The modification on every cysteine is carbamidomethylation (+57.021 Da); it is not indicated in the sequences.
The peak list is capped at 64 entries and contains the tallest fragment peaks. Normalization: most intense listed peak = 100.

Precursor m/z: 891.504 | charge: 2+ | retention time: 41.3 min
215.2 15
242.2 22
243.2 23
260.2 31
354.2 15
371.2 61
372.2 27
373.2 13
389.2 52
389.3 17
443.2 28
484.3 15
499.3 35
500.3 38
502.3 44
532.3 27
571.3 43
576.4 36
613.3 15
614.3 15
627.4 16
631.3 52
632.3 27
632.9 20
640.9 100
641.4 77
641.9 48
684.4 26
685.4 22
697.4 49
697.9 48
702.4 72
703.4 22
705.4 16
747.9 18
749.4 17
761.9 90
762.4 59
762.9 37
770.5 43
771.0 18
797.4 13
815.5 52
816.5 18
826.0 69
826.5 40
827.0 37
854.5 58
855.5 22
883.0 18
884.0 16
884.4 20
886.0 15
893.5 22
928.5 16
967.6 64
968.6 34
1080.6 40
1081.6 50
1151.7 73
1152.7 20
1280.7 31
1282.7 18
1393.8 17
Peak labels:
260.2 → y2 +QL
389.2 → y3 +E
502.3 → y4 +L
631.3 → y5 +E
702.4 → y6 +A
815.5 → y7 +L
928.5 → y8 +L
770.5 → y13^2+
243.2 → b2 +LE
371.2 → b3 +Q
499.3 → b4 +Q
613.3 → b5 +N
854.5 → b7 +KI
967.6 → b8 +L
1080.6 → b9 +L
1151.7 → b10 +A
1280.7 → b11 +E
640.9 → b11^2+
1393.8 → b12 +L
242.2 → y2-18
614.3 → y5-17
684.4 → y6-18
797.4 → y7-18
354.2 → b3-17
215.2 → a2
484.3 → y4-18 or b8^2+
576.4 → b10^2+ or y10-18^2+
697.4 → b12^2+ or y12-18^2+
826.0 → b14^2+ or y14-18^2+
632.3 → y5 M+1
703.4 → y6 M+1
816.5 → y7 M+1
855.5 → b7 M+1
968.6 → b8 M+1
Candidate sequences:
1. LEQQNKILLAELEQL (0.99)
Formula: C79H136N20O26; Theoretical neutral mass: 1780.9935 Da; Explained intensity: 58%; Bonds covered: 11 of 14; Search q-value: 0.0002; Organism: Homo sapiens; Neutral mass: 1780.993 Da

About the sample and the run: The sample derives from Homo sapiens. Experimental condition: material: neural retina; clinical group: healthy (no visual impairment). Digested with chymotrypsin. MS used: timsTOF Pro 2. MS2 resolution: low (0.5 m/z tolerance).